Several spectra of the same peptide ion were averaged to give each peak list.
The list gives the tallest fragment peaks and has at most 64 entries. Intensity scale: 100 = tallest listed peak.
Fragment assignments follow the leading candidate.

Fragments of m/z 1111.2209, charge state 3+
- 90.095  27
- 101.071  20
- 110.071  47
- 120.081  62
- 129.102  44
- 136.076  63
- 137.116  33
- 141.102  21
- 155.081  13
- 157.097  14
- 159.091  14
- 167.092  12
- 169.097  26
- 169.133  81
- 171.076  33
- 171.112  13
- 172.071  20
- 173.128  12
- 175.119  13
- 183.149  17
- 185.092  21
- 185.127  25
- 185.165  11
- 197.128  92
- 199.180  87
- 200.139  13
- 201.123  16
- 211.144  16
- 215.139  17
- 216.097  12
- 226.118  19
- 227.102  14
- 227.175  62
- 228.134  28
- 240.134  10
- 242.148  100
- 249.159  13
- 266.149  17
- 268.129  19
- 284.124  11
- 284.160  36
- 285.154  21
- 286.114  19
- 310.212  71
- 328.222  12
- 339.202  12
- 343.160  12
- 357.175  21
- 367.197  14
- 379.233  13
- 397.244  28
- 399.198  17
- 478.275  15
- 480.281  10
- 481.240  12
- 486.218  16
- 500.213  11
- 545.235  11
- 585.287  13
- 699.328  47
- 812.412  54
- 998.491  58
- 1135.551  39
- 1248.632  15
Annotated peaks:
227.175 → b2 +LL
328.222 → b3 +T
216.097 → y2-NH3
486.218 → y8-H2O²⁺
310.212 → b3-H2O
397.244 → b4-H2O
199.180 → a2
266.149 → internal SPV-H2O
284.160 → internal SPV
285.154 → internal GNL
343.160 → internal NVE
110.071 → imm. H
136.076 → imm. Y
159.091 → imm. W
Possible sequences:
  LLTSPVLYN[Deamidated]GNLVVGDSEGYLHWINVEDGR[Deamidated] (confidence 40%)
  LLTSPVLYNGNLVVGDSEGYLHWIN[Deamidated]VEDGR[Deamidated] (confidence 10%)
  LLTSPVLYNGN[Deamidated]LVVGDSEGYLHWINVEDGR[Deamidated] (confidence 5%)

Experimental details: The biological material was derived from Escherichia coli. The method of fragmentation was HCD.